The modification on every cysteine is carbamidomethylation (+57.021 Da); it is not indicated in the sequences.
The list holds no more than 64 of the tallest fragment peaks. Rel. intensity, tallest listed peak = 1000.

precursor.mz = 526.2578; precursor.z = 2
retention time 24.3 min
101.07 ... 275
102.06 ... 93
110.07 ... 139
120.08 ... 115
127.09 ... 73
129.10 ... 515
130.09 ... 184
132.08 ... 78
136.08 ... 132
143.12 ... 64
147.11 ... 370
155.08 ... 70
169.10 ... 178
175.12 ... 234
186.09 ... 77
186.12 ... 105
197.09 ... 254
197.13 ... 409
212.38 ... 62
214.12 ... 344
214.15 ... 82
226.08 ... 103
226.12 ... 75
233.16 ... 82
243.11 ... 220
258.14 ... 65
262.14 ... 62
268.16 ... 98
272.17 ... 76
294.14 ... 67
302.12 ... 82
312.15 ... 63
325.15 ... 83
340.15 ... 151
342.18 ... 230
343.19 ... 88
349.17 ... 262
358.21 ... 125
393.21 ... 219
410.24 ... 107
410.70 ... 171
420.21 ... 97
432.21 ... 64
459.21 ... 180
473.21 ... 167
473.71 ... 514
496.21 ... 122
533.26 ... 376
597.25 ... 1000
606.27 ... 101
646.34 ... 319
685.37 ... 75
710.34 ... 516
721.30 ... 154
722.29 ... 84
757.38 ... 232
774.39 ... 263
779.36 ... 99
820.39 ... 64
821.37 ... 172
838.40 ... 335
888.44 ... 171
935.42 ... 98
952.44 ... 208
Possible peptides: {"VNQITM[Oxidation]SDK": 0.99}
Explained intensity: 56%; Bonds covered: 8 of 8; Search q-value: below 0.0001; Protein match: Nebulin (Neb, A0A571BF58); Residues: 1769-1777; Protein's organism: Mus musculus; Observed mass: 1050.501 Da; Stretches of unproven order: none
Fragment annotation: 147.11 [y1], 262.14 [y2], 349.17 [y3], 496.21 [y4], 597.25 [y5], 710.34 [y6], 838.40 [y7], 952.44 [y8], 214.12 [b2], 342.18 [b3], 129.10 [y1-H2O], 130.09 [y1-NH3], 432.21 [y4-CH4SO], 533.26 [y5-CH4SO], 646.34 [y6-CH4SO], 774.39 [y7-CH4SO], 821.37 [y7-NH3], 410.70 [y7-H2O^2], 888.44 [y8-CH4SO], 935.42 [y8-NH3], 197.09 [b2-NH3], 325.15 [b3-NH3], 186.12 [a2], 101.07 [immonium Q]

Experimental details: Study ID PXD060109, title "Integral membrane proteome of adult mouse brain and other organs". The sample under study is from Mus musculus. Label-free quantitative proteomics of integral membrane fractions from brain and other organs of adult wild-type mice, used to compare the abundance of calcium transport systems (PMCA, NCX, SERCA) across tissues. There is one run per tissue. Sample conditions: genotype: wild type; material: skeletal muscle; extract: integral membrane fraction (carbonate-extracted); time: adult. The proteins had been digested by trypsin.